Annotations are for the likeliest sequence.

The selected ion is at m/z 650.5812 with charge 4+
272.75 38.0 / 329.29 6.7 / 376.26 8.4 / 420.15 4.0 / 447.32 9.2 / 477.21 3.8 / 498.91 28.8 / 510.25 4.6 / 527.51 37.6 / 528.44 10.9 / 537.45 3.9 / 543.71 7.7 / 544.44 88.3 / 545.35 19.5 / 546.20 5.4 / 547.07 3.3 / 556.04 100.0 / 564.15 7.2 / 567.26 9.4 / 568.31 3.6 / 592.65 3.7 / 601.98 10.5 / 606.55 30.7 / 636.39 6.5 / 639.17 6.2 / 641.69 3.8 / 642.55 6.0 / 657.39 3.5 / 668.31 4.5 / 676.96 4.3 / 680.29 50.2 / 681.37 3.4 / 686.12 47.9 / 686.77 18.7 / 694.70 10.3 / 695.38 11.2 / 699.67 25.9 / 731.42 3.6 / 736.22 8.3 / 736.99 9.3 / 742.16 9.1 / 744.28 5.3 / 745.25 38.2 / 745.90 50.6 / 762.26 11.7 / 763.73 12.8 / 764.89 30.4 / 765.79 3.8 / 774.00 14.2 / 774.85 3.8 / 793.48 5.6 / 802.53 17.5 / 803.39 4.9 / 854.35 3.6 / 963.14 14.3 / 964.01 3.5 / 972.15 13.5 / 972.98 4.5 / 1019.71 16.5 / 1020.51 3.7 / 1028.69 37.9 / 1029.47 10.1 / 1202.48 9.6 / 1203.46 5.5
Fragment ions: y3^2 = 272.75, y4^2 = 329.29, y1 = 376.26, b4 = 420.15, y2 = 447.32, b5 = 477.21, y8^2 = 498.91, y9^2 = 527.51, y3 = 544.44, y3 M+1 = 545.35, y10^2 = 556.04, b6 = 564.15, b12^2 = 601.98, y11^2 = 606.55, y4 = 657.39, b13-H2O^2 = 686.12, b13^2 = 694.70, y12^2 = 699.67, b8-H2O = 744.28, b14^2 = 745.25, b8 = 762.26, y13^2 = 763.73, b15-H2O^2 = 764.89, b15^2 = 774.00, b16-H2O^2 = 793.48, b16^2 = 802.53, b20-H2O^2 = 963.14, b20^2 = 972.15, b21-H2O^2 = 1019.71, b21^2 = 1028.69, b12 = 1202.48, b12 M+1 = 1203.46
Top candidate: C(+57.02)SATGSPTPTLEWTGGPGGQLPAK(+229.16), 99%
Modifications: carbamidomethylation on C1 and a TMT 6/10/11-plex tag on K24 | Precursor error: +0.2 ppm | Matched intensity: 71% | Bond coverage: 14 of 23 | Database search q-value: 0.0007 | Residues whose order the peaks leave open: C1-T4, P7-T8, P9-L11, P17-Q20

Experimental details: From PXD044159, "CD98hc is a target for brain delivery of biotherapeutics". The sample analysed here came from Homo sapiens. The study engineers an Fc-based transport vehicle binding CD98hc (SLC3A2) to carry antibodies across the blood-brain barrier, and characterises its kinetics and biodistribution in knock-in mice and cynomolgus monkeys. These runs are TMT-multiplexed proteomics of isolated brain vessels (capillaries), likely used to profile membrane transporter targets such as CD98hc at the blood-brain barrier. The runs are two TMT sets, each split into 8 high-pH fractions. The protease here was trypsin. Measured on Orbitrap Fusion (CID). MS2 resolution: low (0.5 m/z tolerance).